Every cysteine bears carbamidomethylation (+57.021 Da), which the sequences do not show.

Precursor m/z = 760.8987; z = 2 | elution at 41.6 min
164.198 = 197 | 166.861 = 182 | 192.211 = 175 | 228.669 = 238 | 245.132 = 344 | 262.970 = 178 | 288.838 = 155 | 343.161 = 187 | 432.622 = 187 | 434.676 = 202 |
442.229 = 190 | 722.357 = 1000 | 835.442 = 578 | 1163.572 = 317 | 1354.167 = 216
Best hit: IMINDVLPPTHDR (confidence 90%)
PTMs: none | Calculated mass: 1519.7817 Da | Explained intensity: 60% | Cleavages seen: 4 of 12 | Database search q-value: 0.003 | Order not shown by the fragments: I1-M2, N4-V6, P8-R13
Assignments: y6 = 722.357; y7 = 835.442; b2 = 245.132; y10 = 1163.572; int(INDV) = 442.229; int(IND) = 343.161

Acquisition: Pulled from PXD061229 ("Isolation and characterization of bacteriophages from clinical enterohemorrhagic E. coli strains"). Sample details: organism: Escherichia phage; strain: phi296; material: CsCl-purified phage particles; shiga toxin gene: absent. The digesting enzyme was trypsin. Instrument: Orbitrap Fusion Lumos (fragmentation by HCD).